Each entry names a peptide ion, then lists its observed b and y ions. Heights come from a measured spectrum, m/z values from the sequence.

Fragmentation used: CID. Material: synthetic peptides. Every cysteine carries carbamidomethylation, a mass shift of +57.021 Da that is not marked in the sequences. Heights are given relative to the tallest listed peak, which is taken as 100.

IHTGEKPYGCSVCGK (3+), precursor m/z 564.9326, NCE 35
721.824; I=100 y_13^2+
251.150; I=21 b_2
666.357; I=19 b_6
671.300; I=19 y_12^2+
514.220; I=13 y_9^2+
550.265; I=3 y_5
352.198; I=3 b_3
1027.434; I=3 y_9
767.317; I=2 y_7
578.268; I=2 y_10^2+
538.262; I=2 b_5
492.251; I=2 b_9^2+
790.353; I=1 y_14^2+
773.842; I=1 b_14^2+
364.165; I=1 y_3
665.316; I=1 b_12^2+
355.652; I=1 y_6^2+
710.296; I=1 y_6
642.789; I=1 y_11^2+
745.332; I=1 b_13^2+
463.233; I=1 y_4
930.381; I=1 y_8
409.219; I=1 b_4
615.782; I=1 b_11^2+
382.208; I=1 b_7^2+
572.266; I=1 b_10^2+
983.495; I=1 b_9
205.113; I=1 b_4^2+
333.682; I=1 b_6^2+
204.134; I=1 y_2
763.410; I=1 b_7
384.162; I=1 y_7^2+
926.473; I=1 b_8
1155.529; I=1 y_10
232.120; I=1 y_4^2+
1341.593; I=1 y_12
1143.525; I=1 b_10

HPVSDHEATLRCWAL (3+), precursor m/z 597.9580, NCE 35
830.886; I=100 b_14^2+
827.904; I=43 y_14^2+
795.368; I=40 b_13^2+
560.284; I=30 y_9^2+
401.678; I=25 b_7^2+
536.246; I=24 b_5
437.196; I=21 b_8^2+
818.434; I=19 y_6
779.378; I=18 y_13^2+
919.482; I=17 y_7
990.519; I=15 y_8
487.720; I=12 b_9^2+
337.156; I=12 b_6^2+
622.313; I=10 b_11^2+
549.249; I=10 y_4
705.350; I=10 y_5
802.348; I=10 b_7
673.305; I=8 b_6
702.328; I=8 b_12^2+
203.139; I=7 y_2
460.245; I=6 y_7^2+
235.119; I=6 b_2
628.814; I=5 y_10^2+
353.179; I=5 y_5^2+
421.219; I=4 b_4
389.218; I=4 y_3
268.627; I=3 b_5^2+
1119.562; I=3 y_9
334.187; I=3 b_3
686.327; I=2 y_11^2+
211.113; I=1 b_4^2+
1087.517; I=1 b_10
974.433; I=1 b_9
873.385; I=1 b_8
1458.679; I=1 y_12
1256.620; I=1 y_10

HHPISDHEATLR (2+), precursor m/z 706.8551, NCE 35
1138.585; I=100 y_10
638.326; I=37 y_11^2+
275.125; I=25 b_2
726.389; I=11 y_6
687.321; I=6 b_6
569.796; I=4 y_10^2+
1041.532; I=3 y_9
928.448; I=2 y_8
460.288; I=2 y_4
953.422; I=2 b_8
619.799; I=1 b_11^2+
841.416; I=1 y_7
1238.591; I=1 b_11
485.262; I=1 b_4
589.330; I=1 y_5
572.294; I=1 b_5
1024.459; I=1 b_9
344.164; I=1 b_6^2+
1125.507; I=1 b_10
521.270; I=1 y_9^2+
824.380; I=1 b_7
1275.644; I=1 y_11
389.251; I=1 y_3
512.733; I=1 b_9^2+
477.215; I=1 b_8^2+

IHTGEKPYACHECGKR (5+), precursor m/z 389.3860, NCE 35
531.242; I=100 y_13^3+
251.150; I=94 b_2
316.138; I=93 y_7^3+
509.221; I=81 y_8^2+
520.266; I=65 y_4
325.158; I=60 y_5^2+
590.753; I=60 y_9^2+
639.279; I=55 y_10^2+
538.262; I=51 b_5
393.687; I=43 y_6^2+
394.171; I=43 y_9^3+
473.703; I=42 y_7^2+
499.259; I=34 b_9^2+
352.198; I=26 b_3
262.794; I=23 y_6^3+
469.220; I=23 y_11^3+
649.309; I=20 y_5
175.119; I=18 y_1
260.637; I=14 y_4^2+
512.234; I=14 y_12^3+
432.205; I=13 b_11^3+
360.235; I=12 y_3
463.740; I=12 b_8^2+
475.219; I=10 b_12^3+
666.357; I=10 b_6
339.817; I=8 y_8^3+
205.113; I=8 b_4^2+
409.219; I=7 b_4
333.682; I=6 b_6^2+
269.635; I=4 b_5^2+
303.214; I=3 y_2
579.274; I=2 b_10^2+
786.368; I=2 y_6
647.803; I=1 b_11^2+
309.496; I=1 b_8^3+
703.327; I=1 y_11^2+
528.562; I=1 b_13^3+
217.108; I=1 y_5^3+
180.621; I=1 y_3^2+
946.398; I=1 y_7
120.750; I=1 y_3^3+
333.175; I=1 b_9^3+
152.111; I=1 y_2^2+
767.848; I=1 y_12^2+
763.410; I=1 b_7
386.518; I=1 b_10^3+
1017.435; I=1 y_8
884.898; I=1 b_15^2+
792.340; I=1 b_13^2+

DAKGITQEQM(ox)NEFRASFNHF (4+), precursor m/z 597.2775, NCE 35
708.312; I=100 y_11^2+
577.773; I=97 y_9^2+
634.613; I=95 y_15^3+
634.794; I=95 y_10^2+
836.862; I=87 y_13^2+
772.341; I=86 y_12^2+
485.272; I=56 b_5
714.378; I=54 b_7
515.230; I=45 y_12^3+
513.251; I=43 y_8^2+
579.274; I=43 b_15^3+
558.244; I=41 y_13^3+
564.257; I=34 y_4
734.013; I=31 y_18^3+
559.761; I=31 b_10^2+
741.008; I=30 b_19^3+
586.320; I=27 b_6
486.243; I=27 b_9^2+
754.838; I=26 b_13^2+
555.595; I=25 b_14^3+
422.214; I=22 b_8^2+
691.315; I=18 y_17^3+
681.304; I=16 b_12^2+
616.782; I=15 b_11^2+
657.307; I=14 b_17^3+
651.289; I=12 y_5
439.717; I=10 y_7^2+
472.544; I=10 y_11^3+
843.421; I=10 b_8
722.326; I=10 y_6
672.307; I=10 y_16^3+
293.480; I=8 y_7^3+
293.663; I=8 b_6^2+
357.693; I=8 b_7^2+
757.692; I=7 y_19^3+
695.322; I=7 b_18^3+
326.148; I=5 y_5^2+
423.532; I=5 y_10^3+
342.503; I=4 y_8^3+
417.188; I=4 y_3
187.071; I=3 b_2
900.892; I=3 y_14^2+
951.415; I=3 y_15^2+
303.145; I=3 y_2
868.407; I=3 b_15^2+
878.427; I=3 y_7
315.166; I=3 b_3
372.188; I=3 b_4
971.479; I=2 b_9
243.140; I=2 b_5^2+
1025.495; I=2 y_8
209.098; I=2 y_3^2+
385.517; I=2 y_9^3+
186.598; I=1 b_4^2+
1118.515; I=1 b_10
1042.479; I=1 b_18^2+
1154.538; I=1 y_9
1036.468; I=1 y_17^2+
1361.600; I=1 b_12
1232.558; I=1 b_11
1268.581; I=1 y_10
1100.516; I=1 y_18^2+

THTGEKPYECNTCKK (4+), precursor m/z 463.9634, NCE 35
538.913; I=100 y_13^3+
600.263; I=66 y_9^2+
400.511; I=57 y_9^3+
239.114; I=23 b_2
569.580; I=14 b_14^3+
551.736; I=14 y_8^2+
505.231; I=13 y_12^3+
526.226; I=13 b_5
457.722; I=9 b_8^2+
435.238; I=8 y_3
584.599; I=8 y_14^3+
405.683; I=7 y_6^2+
439.856; I=6 b_11^3+
536.286; I=6 y_4
522.243; I=6 b_9^2+
443.209; I=6 y_10^3+
654.321; I=5 b_6
340.162; I=3 b_3
401.841; I=3 b_10^3+
397.183; I=3 b_4
664.310; I=3 y_10^2+
368.160; I=3 y_8^3+
602.259; I=3 b_10^2+
650.329; I=3 y_5
268.647; I=2 y_4^2+
659.280; I=2 b_11^2+
376.190; I=2 b_7^2+
470.205; I=2 y_7^2+
810.360; I=1 y_6
327.664; I=1 b_6^2+
789.819; I=1 b_13^2+
263.616; I=1 b_5^2+
147.113; I=1 y_1
275.208; I=1 y_2
325.668; I=1 y_5^2+
251.129; I=1 b_7^3+
757.342; I=1 y_12^2+
348.498; I=1 b_9^3+
486.223; I=1 y_11^3+
939.402; I=1 y_7
473.538; I=1 b_12^3+
313.806; I=1 y_7^3+
305.484; I=1 b_8^3+
728.832; I=1 y_11^2+
218.123; I=1 y_3^2+
199.095; I=1 b_4^2+
807.866; I=1 y_13^2+
751.373; I=1 b_7
1102.466; I=1 y_8
709.804; I=1 b_12^2+
217.448; I=1 y_5^3+
138.108; I=1 y_2^2+
218.778; I=1 b_6^3+
876.396; I=1 y_14^2+
1043.479; I=1 b_9
1199.518; I=1 y_9

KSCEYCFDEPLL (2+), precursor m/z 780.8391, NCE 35
1219.439; I=100 b_9
715.292; I=75 b_11^2+
342.239; I=42 y_3
658.750; I=24 b_10^2+
975.370; I=19 b_7
1090.397; I=19 b_8
668.271; I=19 b_5
828.302; I=19 b_6
893.407; I=12 y_7
733.377; I=10 y_6
1185.513; I=8 y_9
1056.471; I=5 y_8
586.308; I=5 y_5
505.208; I=5 b_4
471.281; I=4 y_4
245.186; I=3 y_2
610.223; I=3 b_9^2+
1429.576; I=2 b_11
376.165; I=2 b_3
1345.544; I=1 y_10
545.702; I=1 b_8^2+
488.189; I=1 b_7^2+
1316.492; I=1 b_10
1432.576; I=1 y_11

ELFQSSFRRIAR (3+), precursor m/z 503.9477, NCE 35
498.251; I=100 b_8^2+
634.355; I=16 y_10^2+
560.820; I=6 y_9^2+
243.134; I=4 b_2
690.897; I=3 y_11^2+
496.791; I=2 y_8^2+
668.362; I=2 b_11^2+
359.240; I=2 y_3
453.275; I=1 y_7^2+
175.119; I=1 y_1
632.844; I=1 b_10^2+
605.293; I=1 b_5
390.202; I=1 b_3
409.759; I=1 y_6^2+
246.156; I=1 y_2
258.174; I=1 y_4^2+
518.261; I=1 b_4
692.325; I=1 b_6
336.225; I=1 y_5^2+
995.495; I=1 b_8
905.543; I=1 y_7
839.393; I=1 b_7
180.124; I=1 y_3^2+
818.511; I=1 y_6
992.575; I=1 y_8

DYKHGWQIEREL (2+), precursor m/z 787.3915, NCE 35
729.878; I=100 y_11^2+
1030.532; I=71 y_8
1167.591; I=52 y_9
584.299; I=47 y_9^2+
648.346; I=24 y_10^2+
721.844; I=20 b_11^2+
973.510; I=15 y_7
657.323; I=10 b_10^2+
659.372; I=9 y_5
417.246; I=9 y_3
546.288; I=8 y_4
1157.537; I=5 b_9
1028.495; I=5 b_8
915.411; I=4 b_7
601.273; I=4 b_5
544.251; I=2 b_4
407.193; I=1 b_3
1313.639; I=1 b_10
1295.686; I=1 y_10
579.272; I=1 b_9^2+
261.145; I=1 y_2
394.180; I=1 b_6^2+
394.219; I=1 y_6^2+
279.098; I=1 b_2
487.259; I=1 y_7^2+
458.209; I=1 b_7^2+
787.352; I=1 b_6
787.431; I=1 y_6
1442.681; I=1 b_11

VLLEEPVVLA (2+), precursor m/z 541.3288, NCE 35
879.519; I=100 b_8
498.329; I=25 y_5
203.139; I=20 y_2
584.329; I=19 b_5
780.450; I=13 b_7
455.286; I=10 b_4
302.207; I=6 y_3
992.603; I=5 b_9
627.371; I=5 y_6
213.160; I=4 b_2
326.244; I=1 b_3
869.498; I=1 y_8
756.414; I=1 y_7
401.276; I=1 y_4
681.382; I=1 b_6
982.582; I=1 y_9

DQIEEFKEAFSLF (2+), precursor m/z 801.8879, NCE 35
1237.573; I=100 b_10
662.806; I=98 b_11^2+
1090.505; I=98 b_9
719.348; I=78 b_12^2+
1324.606; I=48 b_11
762.330; I=45 b_6
513.271; I=40 y_4
988.514; I=34 y_8
841.445; I=34 y_7
1246.599; I=25 y_10
619.290; I=25 b_10^2+
615.262; I=23 b_5
366.202; I=23 y_3
1117.556; I=22 y_9
279.170; I=21 y_2
1019.468; I=20 b_8
1359.683; I=14 y_11
744.374; I=12 y_12^2+
486.219; I=12 b_4
357.177; I=11 b_3
890.425; I=11 b_7
244.093; I=11 b_2
713.350; I=10 y_6
545.756; I=8 b_9^2+
584.308; I=7 y_5
623.803; I=6 y_10^2+
680.345; I=4 y_11^2+
1437.690; I=4 b_12
510.238; I=3 b_8^2+
559.282; I=1 y_9^2+
421.226; I=1 y_7^2+

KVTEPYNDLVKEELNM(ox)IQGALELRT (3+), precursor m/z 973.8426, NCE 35
1231.633; I=100 y_21^2+
887.495; I=92 y_8
1346.679; I=79 y_23^2+
759.436; I=61 y_7
947.447; I=49 b_8
1266.139; I=48 b_22^2+
1159.599; I=45 b_10
1000.579; I=45 y_9
930.498; I=40 y_16^2+
1396.213; I=39 y_24^2+
1322.681; I=34 b_23^2+
1261.657; I=31 y_11
1201.617; I=30 b_21^2+
1017.017; I=28 b_17^2+
829.935; I=28 b_14^2+
1081.046; I=25 b_18^2+
880.964; I=23 y_15^2+
1147.614; I=22 y_10
518.293; I=20 y_4
1287.694; I=19 b_11
832.420; I=18 b_7
389.251; I=18 y_3
631.332; I=17 y_11^2+
631.377; I=17 y_5
1296.155; I=17 y_22^2+
702.414; I=16 y_6
1145.075; I=16 b_20^2+
458.261; I=12 b_4
1183.107; I=12 y_20^2+
987.040; I=11 y_17^2+
1374.741; I=11 y_12
960.475; I=11 b_16^2+
1044.554; I=10 y_18^2+
752.395; I=9 y_13^2+
773.393; I=8 b_13^2+
1060.531; I=8 b_9
1109.557; I=6 b_19^2+
1503.784; I=6 y_13
1416.737; I=6 b_12
1632.826; I=6 y_14
718.377; I=6 b_6
329.218; I=5 b_3
1400.731; I=5 b_24^2+
1545.780; I=4 b_13
1760.921; I=4 y_15
474.227; I=4 b_8^2+
1658.864; I=4 b_14
1973.074; I=3 y_17
276.167; I=3 y_2
555.314; I=2 b_5
574.311; I=2 y_10^2+
644.351; I=2 b_11^2+
444.251; I=2 y_8^2+
580.303; I=2 b_10^2+
380.222; I=2 y_7^2+
1859.990; I=1 y_16
1772.906; I=1 b_15
278.160; I=1 b_5^2+

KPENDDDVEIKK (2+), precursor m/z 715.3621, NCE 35
651.315; I=100 y_11^2+
1155.516; I=81 b_10
1042.432; I=52 b_9
616.403; I=47 y_5
814.321; I=42 b_7
699.294; I=41 b_6
388.292; I=29 y_3
1283.611; I=27 b_11
1204.569; I=24 y_10
846.457; I=24 y_7
1075.527; I=18 y_9
584.267; I=17 b_5
731.430; I=16 y_6
275.208; I=14 y_2
913.390; I=12 b_8
1301.622; I=12 y_11
226.155; I=9 b_2
602.788; I=8 y_10^2+
961.484; I=5 y_8
517.334; I=4 y_4
355.198; I=3 b_3
578.262; I=3 b_10^2+
457.199; I=2 b_8^2+
469.241; I=1 b_4
521.720; I=1 b_9^2+
538.267; I=1 y_9^2+

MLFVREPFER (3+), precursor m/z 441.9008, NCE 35
540.285; I=100 y_8^2+
596.827; I=24 y_9^2+
245.132; I=9 b_2
466.751; I=5 y_7^2+
417.217; I=2 y_6^2+
392.200; I=1 b_3
548.283; I=1 y_4
388.710; I=1 b_6^2+
274.645; I=1 y_4^2+
324.189; I=1 b_5^2+
175.119; I=1 y_1
776.412; I=1 b_6
491.269; I=1 b_4
451.230; I=1 y_3
677.325; I=1 y_5
304.162; I=1 y_2
510.770; I=1 b_8^2+
575.292; I=1 b_9^2+
647.370; I=1 b_5
339.166; I=1 y_5^2+
226.119; I=1 y_3^2+
437.236; I=1 b_7^2+
1020.534; I=1 b_8